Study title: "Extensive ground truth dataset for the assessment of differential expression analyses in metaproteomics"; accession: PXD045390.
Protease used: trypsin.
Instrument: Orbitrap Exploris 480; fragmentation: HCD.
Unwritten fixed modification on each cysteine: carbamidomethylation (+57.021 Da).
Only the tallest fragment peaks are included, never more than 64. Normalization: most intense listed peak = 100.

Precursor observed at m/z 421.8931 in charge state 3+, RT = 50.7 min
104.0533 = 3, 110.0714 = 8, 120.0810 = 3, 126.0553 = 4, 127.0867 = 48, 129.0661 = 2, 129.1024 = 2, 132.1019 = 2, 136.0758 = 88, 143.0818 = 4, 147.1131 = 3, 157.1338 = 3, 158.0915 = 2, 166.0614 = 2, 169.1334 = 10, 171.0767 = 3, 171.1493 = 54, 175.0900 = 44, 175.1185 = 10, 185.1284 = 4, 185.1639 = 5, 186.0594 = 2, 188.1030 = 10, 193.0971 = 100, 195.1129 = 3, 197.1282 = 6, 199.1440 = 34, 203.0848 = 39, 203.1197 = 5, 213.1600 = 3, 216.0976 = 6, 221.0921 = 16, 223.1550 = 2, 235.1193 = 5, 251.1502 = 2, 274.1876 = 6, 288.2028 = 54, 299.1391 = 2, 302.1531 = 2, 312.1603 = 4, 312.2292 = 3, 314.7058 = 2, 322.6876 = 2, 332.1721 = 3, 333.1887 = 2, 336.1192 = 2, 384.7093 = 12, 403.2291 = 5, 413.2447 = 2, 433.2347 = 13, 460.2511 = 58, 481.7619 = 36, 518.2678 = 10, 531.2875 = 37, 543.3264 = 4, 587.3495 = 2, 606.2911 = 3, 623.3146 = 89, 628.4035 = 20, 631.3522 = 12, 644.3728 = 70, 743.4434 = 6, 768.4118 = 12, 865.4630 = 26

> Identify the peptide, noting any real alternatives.
AMVPPHINAGTR (0.99)

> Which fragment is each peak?
Imm-M (104.0533), Imm-H (110.0714), y1-NH3+ (158.0915), a2+ (175.0900), y1+ (175.1185), b2+ (203.0848), b3+ (302.1531), internal PPH (332.1721), y3+ (333.1887), y7++ (384.7093), y8++ (433.2347), y9++ (481.7619), y5+ (518.2678), y6+ (631.3522), y7+ (768.4118), y8+ (865.4630)
Looks chimeric with: VVIAGEVR [z=2] - b2+ (199.1440), y2+ (274.1876), b3+ (312.2292), y3+ (403.2291), y4+ (460.2511), y5+ (531.2875), y6+ (644.3728), y7+ (743.4434)